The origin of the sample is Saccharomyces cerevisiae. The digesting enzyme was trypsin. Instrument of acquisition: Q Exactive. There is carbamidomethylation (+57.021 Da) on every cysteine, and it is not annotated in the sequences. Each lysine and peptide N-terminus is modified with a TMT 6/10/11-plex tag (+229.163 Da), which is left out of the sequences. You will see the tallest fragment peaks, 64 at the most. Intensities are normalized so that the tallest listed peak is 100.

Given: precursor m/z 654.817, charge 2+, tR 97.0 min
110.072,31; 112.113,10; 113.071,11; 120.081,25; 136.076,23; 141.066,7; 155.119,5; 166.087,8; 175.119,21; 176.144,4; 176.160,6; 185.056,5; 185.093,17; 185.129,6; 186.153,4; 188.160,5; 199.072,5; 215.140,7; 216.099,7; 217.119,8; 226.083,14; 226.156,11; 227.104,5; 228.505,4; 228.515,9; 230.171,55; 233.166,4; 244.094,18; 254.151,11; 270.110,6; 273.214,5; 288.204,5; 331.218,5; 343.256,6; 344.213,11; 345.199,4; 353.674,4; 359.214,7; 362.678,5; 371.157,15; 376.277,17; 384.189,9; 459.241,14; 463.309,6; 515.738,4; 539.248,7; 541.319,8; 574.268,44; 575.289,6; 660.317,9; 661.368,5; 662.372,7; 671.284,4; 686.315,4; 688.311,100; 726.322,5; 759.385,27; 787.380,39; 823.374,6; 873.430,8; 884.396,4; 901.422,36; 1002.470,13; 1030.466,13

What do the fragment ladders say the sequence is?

Taking the precursor at m/z 654.817 with its charge of 2+, we get a neutral mass of 1307.619 Da.

b series read N-terminus first; origin at a proton (1.007):
b1 344.213: +343.206 = N with the terminal +229.16
b2 459.241: +115.028 = D
b3 574.268: +115.027 = D
b4 688.311: +114.043 = N
b5 787.380: +99.069 = V
b6 901.422: +114.042 = N
b7 1030.466: +129.044 = E
(MH+ - H2O) less the final b ion: 260.15 = possibly F + L/I

That gives NDDNVNE<260.15>; these steps do not settle the rest.

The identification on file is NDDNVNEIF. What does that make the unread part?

260.15 Da is IF, whose residues add up to 260.152.
Peptide mass: 1307.620 Da (calculated).

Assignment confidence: confident
Peak labels: 120.081 (immonium F), 166.087 (y1), 230.171 (whole tag), 344.213 (b1), 459.241 (b2), 574.268 (b3), 660.317 (a4), 671.284 (b4-NH3), 688.311 (b4), 759.385 (a5), 787.380 (b5), 873.430 (a6), 884.396 (b6-NH3), 901.422 (b6), 1002.470 (a7), 1030.466 (b7)